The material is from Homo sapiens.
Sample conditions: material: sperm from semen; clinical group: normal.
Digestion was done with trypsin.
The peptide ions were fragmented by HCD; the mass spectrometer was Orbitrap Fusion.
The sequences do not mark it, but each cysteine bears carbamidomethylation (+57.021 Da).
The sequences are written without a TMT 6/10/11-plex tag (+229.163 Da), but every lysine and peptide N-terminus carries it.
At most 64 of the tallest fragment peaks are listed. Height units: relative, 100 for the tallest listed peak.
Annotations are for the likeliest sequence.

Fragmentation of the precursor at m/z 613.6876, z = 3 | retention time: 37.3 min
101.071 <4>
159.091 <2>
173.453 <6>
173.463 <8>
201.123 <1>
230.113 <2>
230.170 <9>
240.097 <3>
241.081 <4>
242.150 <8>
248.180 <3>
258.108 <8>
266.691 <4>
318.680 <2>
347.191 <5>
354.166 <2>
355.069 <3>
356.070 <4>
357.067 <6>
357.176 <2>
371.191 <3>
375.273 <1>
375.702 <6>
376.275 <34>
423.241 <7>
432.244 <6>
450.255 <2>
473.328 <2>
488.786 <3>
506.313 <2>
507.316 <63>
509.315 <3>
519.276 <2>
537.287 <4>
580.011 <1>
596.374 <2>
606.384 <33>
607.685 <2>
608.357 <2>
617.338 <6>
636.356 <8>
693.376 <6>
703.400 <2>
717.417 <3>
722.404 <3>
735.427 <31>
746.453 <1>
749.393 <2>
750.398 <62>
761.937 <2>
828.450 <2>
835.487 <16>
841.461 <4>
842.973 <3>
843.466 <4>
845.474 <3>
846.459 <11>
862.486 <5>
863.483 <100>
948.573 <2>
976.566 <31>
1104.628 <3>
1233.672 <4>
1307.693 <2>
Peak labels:
* 863.483 = b7
* 507.316 = y2
* 750.398 = b6
* 376.275 = y1
* 606.384 = y3
* 735.427 = y4
* 976.566 = b8
* 835.487 = a7
* 846.459 = y5-NH3
* 230.170 = whole tag
* 258.108 = int(QE)
* 636.356 = b4
* 242.150 = int(LQ)
* 423.241 = y5-H2O++
* 693.376 = b5
* 432.244 = y5++
* 537.287 = b3
* 1233.672 = b10
* 101.071 = imm(Q)
* 240.097 = int(QE-H2O)
* 717.417 = y4-H2O
* 1104.628 = b9
* 722.404 = a6
* 845.474 = b7-H2O
* 371.191 = int(LQE)
* 488.786 = y6++
* 450.255 = b2
* 607.685 = precursor-H2O+++
* 608.357 = a4
* 357.176 = int(QEV)
* 230.113 = int(QE-CO)
* 948.573 = a8
* 519.276 = b3-H2O
Top candidate: GYSVGGLLQEVMK (confidence 99%)
Modifications: only the fixed ones
Formula: C77[13C]8H141N17[15N]2O23S
Matched intensity: 83%
Backbone bonds with an ion: 11 of 12
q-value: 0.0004
From protein: A-kinase anchor protein 4 (AKAP4, Q5JQC9)
Protein's organism: Homo sapiens
Residues whose order the peaks leave open: G1-Y2